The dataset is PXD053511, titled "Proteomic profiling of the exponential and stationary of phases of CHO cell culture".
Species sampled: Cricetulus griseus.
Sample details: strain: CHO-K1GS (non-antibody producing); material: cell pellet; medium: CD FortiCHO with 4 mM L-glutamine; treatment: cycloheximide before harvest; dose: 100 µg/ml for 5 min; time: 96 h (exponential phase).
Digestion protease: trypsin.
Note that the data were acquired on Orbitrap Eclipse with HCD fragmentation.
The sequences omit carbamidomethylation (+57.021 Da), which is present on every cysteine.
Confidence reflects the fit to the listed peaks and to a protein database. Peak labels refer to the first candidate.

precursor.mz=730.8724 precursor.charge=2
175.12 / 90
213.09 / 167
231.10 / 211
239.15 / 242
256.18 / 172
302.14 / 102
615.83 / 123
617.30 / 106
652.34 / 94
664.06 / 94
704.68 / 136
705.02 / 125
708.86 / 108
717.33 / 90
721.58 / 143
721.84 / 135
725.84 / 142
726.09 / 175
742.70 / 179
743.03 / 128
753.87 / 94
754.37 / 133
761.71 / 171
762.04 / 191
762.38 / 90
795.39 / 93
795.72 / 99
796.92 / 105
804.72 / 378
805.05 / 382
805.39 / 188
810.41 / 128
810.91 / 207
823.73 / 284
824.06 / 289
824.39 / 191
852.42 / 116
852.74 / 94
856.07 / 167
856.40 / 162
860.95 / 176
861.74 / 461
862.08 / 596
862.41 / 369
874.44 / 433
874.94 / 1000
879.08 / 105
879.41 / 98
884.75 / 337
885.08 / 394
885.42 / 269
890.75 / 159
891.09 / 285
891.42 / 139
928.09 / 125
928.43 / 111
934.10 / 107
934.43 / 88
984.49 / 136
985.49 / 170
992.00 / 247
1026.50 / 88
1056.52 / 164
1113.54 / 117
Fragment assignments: y1 +R (175.12); y10++ (615.83); b2 +TE (231.10); b3 +A (302.14); b2-H2O (213.09); b7-H2O (754.37)
ID: TEAILEDEQTRR
Reliability: strong, 90%
Precursor error: +2.4 ppm
Matched intensity: 7%
Bond coverage: 3 of 11
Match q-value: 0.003
Observed mass: 1459.730 Da
Stretches of unproven order: T1-E2, I4-R11